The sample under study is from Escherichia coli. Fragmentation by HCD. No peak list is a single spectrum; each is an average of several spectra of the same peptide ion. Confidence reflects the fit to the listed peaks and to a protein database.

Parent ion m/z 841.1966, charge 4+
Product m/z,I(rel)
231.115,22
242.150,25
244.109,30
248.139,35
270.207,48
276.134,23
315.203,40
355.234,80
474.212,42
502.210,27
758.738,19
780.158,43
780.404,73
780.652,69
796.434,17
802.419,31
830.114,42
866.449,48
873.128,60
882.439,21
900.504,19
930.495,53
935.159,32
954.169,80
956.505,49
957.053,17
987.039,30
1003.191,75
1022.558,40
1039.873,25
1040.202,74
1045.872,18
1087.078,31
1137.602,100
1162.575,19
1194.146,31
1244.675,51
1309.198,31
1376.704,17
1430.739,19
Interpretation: LIQFGWETITEALKQGGITLMMDRLSNPAK (99%)
Chemical formula: C150H245N39O44S2 | Calculated mass: 3360.7574 Da | Bonds covered: 17 of 29 | From protein: Ketol-acid reductoisomerase (NADP(+)) (ilvC, P05793) | Residues: 253-282 | Protein's organism: Escherichia coli | Stretches of unproven order: G16-I18, T19-L20, M21-N27, P28-K30
Marked peaks: [(242.15, "int IQ"), (244.11, "int GW"), (248.14, "int QF-CO"), (276.13, "int QF"), (315.20, "y3"), (355.23, "b3"), (758.74, "y21³⁺"), (796.43, "y22³⁺"), (802.42, "y15²⁺"), (830.11, "y23³⁺"), (866.45, "y16²⁺"), (873.13, "y24³⁺"), (930.50, "y17²⁺"), (935.16, "y25³⁺"), (954.17, "y26³⁺"), (987.04, "y18²⁺"), (1003.19, "y27³⁺"), (1022.56, "y19²⁺"), (1045.87, "y28³⁺"), (1087.08, "y20²⁺"), (1137.60, "y21²⁺"), (1162.58, "y10"), (1194.15, "y22²⁺"), (1244.68, "y23²⁺"), (1309.20, "y24²⁺"), (1376.70, "y12"), (1430.74, "y26²⁺")]